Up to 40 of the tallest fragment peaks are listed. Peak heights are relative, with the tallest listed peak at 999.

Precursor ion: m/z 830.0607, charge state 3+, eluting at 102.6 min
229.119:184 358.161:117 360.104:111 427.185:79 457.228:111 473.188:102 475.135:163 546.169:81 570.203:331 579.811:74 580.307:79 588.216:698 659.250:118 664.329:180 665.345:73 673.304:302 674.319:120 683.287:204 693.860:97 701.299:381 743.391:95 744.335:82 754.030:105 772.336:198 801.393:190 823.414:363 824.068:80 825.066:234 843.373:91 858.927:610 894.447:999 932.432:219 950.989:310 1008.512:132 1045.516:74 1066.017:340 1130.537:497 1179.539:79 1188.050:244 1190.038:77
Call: LDEDDIAAC(cam)VLDIIMHGSEMLK
Reliability: near certain, 99%
Competing matches: none found
Precursor error: -3.7 ppm; Explained intensity: 85%; Bond coverage: 14 of 21; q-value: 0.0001; Neutral mass: 2487.160 Da
Fragment matches:
229.119  b2
358.161  b3
360.104  internal DED
473.188  b4
570.203  b5-H2O
588.216  b5
664.329  y6
673.304  a6
683.287  b6-H2O
693.860  y12²⁺
701.299  b6
743.391  y13²⁺
754.030  y20³⁺
772.336  b7
801.393  y7
823.414  y14²⁺
824.068  p-H2O³⁺
843.373  b8
858.927  y15²⁺
894.447  y16²⁺
932.432  y8
950.989  y17²⁺
1008.512  y18²⁺
1045.516  y9
1066.017  y19²⁺
1130.537  y20²⁺
1179.539  y21-NH3²⁺
1188.050  y21²⁺

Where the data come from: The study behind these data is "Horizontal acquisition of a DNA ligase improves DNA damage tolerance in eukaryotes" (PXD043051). Sample source (organism): Adineta vaga. Recorded for this sample: material: whole animal soluble protein extract. Enzymatic digestion was performed using trypsin. The data come from timsTOF Pro.